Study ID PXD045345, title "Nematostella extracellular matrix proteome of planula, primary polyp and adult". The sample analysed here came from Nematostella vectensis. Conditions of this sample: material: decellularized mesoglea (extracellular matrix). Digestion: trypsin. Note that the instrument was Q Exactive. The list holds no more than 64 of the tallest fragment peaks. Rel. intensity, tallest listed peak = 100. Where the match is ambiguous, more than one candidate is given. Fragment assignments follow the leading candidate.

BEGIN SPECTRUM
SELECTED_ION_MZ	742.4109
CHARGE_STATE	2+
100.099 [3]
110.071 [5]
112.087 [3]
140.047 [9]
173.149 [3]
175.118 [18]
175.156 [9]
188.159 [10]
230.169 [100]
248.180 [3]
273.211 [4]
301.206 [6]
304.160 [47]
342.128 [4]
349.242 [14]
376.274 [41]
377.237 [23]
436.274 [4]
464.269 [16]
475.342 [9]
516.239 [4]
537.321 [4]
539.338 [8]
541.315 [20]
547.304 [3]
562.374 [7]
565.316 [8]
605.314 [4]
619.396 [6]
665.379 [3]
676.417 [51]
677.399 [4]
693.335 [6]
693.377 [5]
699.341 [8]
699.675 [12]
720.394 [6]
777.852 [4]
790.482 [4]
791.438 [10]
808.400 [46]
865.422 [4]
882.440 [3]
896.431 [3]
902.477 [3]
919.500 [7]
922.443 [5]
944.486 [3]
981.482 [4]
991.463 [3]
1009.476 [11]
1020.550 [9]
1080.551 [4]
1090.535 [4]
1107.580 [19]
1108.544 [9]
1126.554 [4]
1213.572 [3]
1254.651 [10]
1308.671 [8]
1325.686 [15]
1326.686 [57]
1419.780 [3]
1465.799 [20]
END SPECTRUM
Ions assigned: 376.274 y1 | 475.342 y2 | 562.374 y3 | 619.396 y4 | 676.417 y5 | 791.438 y6 | 919.500 y7 | 1020.550 y8 | 1107.580 y9 | 377.237 b1 | 464.269 b2 | 565.316 b3 | 693.377 b4 | 808.400 b5 | 865.422 b6 | 922.443 b7 | 1009.476 b8 | 1108.544 b9 | 902.477 y7-17 | 547.304 b3-18 | 991.463 b8-18 | 1090.535 b9-18 | 349.242 a1 | 436.274 a2 | 537.321 a3 | 665.379 a4 | 981.482 a8 | 1080.551 a9 | 230.169 intact tag
Peptide call: [TMT6plex]-FSTQDGGSVK[TMT6plex] [0.99]
Mods: a TMT 6/10/11-plex tag on the N-terminus and a TMT 6/10/11-plex tag on K10; Precursor mass error: -0.8 ppm; Explained intensity: 57%; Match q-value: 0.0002; Order not fixed by the main ion series: none